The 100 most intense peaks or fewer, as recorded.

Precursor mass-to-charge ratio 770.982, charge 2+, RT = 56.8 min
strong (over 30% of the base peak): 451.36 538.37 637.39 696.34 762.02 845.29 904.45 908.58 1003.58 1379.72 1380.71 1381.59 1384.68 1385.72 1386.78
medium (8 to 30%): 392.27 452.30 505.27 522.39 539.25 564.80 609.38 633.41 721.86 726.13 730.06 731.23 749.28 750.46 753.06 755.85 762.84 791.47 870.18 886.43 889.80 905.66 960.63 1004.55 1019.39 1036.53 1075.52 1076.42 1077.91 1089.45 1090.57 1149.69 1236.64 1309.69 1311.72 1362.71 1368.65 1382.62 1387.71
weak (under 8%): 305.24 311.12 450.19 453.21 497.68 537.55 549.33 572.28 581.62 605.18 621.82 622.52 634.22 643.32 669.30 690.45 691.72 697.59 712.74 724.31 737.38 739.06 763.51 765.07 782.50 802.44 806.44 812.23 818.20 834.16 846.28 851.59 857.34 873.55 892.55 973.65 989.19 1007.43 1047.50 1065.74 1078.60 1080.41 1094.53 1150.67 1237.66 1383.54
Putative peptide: (tmtpro)-SLQGTLVSK(tmtpro) - high
PTMs: a TMTpro tag on the N-terminus and a TMTpro tag on K9
Calculated mass: 1539.9481 Da
Intensity explained: 36%
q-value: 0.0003
Source protein: Mediator of RNA polymerase II transcription subunit 1 (MED1, Q15648)
Residues: 387-395
Order taken from the database: none
Matched peaks:
m/z 762.02: prec-18^2
m/z 1003.58: b7
m/z 538.37: y2
m/z 904.45: b6
m/z 637.39: y3
m/z 451.36: y1
m/z 908.58: y6
m/z 633.41: b3
m/z 1090.57: b8
m/z 750.46: y4
m/z 1004.55: b7 13C
m/z 1036.53: y7
m/z 539.25: y2 13C
m/z 392.27: b1
m/z 791.47: b5
m/z 452.30: y1 13C
m/z 1149.69: y8
m/z 505.27: b2
m/z 886.43: b6-18
m/z 690.45: b4
m/z 634.22: b3 13C
m/z 851.59: y5
m/z 1150.67: y8 13C

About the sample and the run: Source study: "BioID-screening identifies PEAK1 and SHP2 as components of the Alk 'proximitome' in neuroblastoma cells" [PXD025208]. Organism of origin: Homo sapiens. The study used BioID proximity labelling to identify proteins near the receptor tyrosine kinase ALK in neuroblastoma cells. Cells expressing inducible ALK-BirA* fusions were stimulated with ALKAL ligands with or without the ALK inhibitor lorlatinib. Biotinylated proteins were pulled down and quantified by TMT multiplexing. Recorded for this sample: strain: neuroblastoma cell line expressing inducible ALK-BirA*; material: cells; extract: streptavidin pull-down of biotinylated proteins. Enzyme used for proteolysis: trypsin. Run on Orbitrap Fusion Lumos, fragmented with CID. Expect fragment mass errors of up to 0.5 m/z.